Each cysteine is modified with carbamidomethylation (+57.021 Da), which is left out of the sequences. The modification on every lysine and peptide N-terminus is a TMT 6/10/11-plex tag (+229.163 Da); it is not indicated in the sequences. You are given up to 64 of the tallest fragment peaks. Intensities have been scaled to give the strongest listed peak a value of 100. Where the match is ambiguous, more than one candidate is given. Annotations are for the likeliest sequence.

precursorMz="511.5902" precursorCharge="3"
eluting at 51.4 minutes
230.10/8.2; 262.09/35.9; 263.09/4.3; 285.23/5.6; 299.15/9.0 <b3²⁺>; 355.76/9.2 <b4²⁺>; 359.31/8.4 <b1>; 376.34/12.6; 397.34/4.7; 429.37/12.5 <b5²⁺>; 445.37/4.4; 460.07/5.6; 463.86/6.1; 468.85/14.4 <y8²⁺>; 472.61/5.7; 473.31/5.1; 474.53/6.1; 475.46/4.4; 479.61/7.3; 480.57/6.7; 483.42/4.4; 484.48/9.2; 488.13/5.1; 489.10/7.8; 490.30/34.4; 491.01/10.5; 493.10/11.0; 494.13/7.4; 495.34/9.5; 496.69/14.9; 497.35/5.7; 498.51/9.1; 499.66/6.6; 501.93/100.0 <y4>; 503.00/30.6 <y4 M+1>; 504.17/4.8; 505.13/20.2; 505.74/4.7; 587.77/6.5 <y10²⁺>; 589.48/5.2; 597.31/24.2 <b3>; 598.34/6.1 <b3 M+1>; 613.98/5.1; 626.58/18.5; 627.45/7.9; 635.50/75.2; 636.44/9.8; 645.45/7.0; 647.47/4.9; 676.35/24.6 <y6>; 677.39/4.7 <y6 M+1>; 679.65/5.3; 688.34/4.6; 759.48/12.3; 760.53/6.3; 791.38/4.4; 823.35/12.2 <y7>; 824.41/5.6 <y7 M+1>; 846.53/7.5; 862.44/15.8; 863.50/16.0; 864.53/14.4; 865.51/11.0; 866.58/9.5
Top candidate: ETHIM[Oxidation]SSPTER 0.99
Mods: oxidation on M5 | Chemical formula: C60[13C]4H106N17[15N]O23S | Monoisotopic mass: 1531.7503 Da | Backbone bonds with an ion: 5 of 10 | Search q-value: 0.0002 | Protein: Exodeoxyribonuclease III (Synpcc7942_2607, Q31JY2) | Residues the ladder does not order: T2-H3, P8-R11

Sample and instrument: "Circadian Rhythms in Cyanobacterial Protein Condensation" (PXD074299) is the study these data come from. The sample was obtained from Synechococcus elongatus PCC 7942 = FACHB-805. Experimental condition: strain: PCC 7942; time: dawn; extract: soluble supernatant fraction. Peptides were produced with trypsin as the protease. Fragment spectra were generated by CID and measured on Orbitrap Fusion Lumos. MS2 resolution: low (0.5 m/z tolerance).